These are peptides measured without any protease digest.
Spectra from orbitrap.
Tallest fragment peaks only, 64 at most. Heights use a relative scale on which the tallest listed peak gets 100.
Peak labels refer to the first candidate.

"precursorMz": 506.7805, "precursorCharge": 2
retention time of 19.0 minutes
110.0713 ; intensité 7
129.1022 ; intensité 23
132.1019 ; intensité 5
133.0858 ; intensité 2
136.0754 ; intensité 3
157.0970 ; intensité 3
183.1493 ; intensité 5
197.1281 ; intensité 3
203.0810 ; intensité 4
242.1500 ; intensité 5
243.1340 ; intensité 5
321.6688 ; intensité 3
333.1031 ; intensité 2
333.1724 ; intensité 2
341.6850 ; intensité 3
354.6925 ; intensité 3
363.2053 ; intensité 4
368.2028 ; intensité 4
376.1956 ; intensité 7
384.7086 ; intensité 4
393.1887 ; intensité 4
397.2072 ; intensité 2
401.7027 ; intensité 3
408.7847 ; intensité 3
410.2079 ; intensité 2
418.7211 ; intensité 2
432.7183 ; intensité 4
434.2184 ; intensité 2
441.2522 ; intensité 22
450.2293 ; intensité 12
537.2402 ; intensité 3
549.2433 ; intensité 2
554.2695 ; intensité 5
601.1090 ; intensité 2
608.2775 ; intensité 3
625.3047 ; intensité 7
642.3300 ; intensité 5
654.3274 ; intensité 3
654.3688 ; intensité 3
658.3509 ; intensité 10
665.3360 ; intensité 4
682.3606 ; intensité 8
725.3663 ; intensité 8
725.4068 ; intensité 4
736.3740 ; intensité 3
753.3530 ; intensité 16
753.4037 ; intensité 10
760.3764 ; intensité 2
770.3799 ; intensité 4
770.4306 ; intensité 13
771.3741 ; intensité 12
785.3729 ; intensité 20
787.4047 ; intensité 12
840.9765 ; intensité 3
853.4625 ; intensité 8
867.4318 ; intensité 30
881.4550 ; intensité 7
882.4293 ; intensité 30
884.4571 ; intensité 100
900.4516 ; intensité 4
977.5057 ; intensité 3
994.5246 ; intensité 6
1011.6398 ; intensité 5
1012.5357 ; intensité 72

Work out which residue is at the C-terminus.
Leucine or isoleucine, i.e. L/I.

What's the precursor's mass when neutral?
1011.546 Da, i.e. (m/z − 1.00728) × 2.

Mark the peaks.
y1 +L at 132.1019, y7 at 787.4047, y8 +P at 884.4571, b6 at 682.3606, b6^2 at 341.6850, b7 +A at 753.4037, b8 +Q at 881.4550, y2-18 at 242.1500, y2-17 at 243.1340, y7-17 at 770.3799, y8-17 at 867.4318, y8-17^2 at 434.2184, b6-17 at 665.3360, b6-17^2 at 333.1724, b7-17 at 736.3740, b8-17^2 at 432.7183, a6 at 654.3688, a7 at 725.4068, a8 at 853.4625, internal-PNR at 368.2028, internal-PNRGE at 554.2695, internal-PNRGEA at 625.3047

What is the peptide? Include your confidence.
{"KPNRGEAQL": "almost certain"}